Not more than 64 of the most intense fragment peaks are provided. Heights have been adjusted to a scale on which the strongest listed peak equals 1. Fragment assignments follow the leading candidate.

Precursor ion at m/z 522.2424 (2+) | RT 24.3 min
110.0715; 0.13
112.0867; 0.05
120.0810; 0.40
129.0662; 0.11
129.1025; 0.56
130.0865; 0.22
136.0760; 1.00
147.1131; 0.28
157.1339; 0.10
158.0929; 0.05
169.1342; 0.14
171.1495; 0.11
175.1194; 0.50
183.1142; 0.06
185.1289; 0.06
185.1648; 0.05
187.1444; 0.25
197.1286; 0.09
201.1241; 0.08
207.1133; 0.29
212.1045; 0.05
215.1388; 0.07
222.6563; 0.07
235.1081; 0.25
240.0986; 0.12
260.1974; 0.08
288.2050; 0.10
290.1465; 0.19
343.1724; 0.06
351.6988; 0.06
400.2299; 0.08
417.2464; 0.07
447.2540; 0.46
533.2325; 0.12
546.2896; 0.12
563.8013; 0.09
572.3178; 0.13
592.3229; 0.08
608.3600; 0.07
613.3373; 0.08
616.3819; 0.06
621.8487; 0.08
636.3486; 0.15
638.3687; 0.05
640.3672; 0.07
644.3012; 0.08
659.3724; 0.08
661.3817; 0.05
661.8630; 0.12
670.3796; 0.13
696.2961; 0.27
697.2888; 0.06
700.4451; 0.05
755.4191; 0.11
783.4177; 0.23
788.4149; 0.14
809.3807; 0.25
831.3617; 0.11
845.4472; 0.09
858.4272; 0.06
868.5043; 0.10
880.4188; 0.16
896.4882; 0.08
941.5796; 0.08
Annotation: 175.1194 (y1); 290.1465 (y2); 533.2325 (y4); 696.2961 (y5); 809.3807 (y6); 880.4188 (y7); 235.1081 (b2); 158.0929 (y1-NH3); 207.1133 (a2); 112.0867 (immonium R-NH3); 136.0760 (immonium Y)
Possible identities:
#1 YALYQDDR (confident)
Chemical formula: C46H66N12O16 | Calculated monoisotopic mass: 1042.4720 Da | Precursor error: -1.7 ppm | Bond coverage: 6 of 7

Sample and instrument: The protease used was trypsin. The fragmentation method was HCD.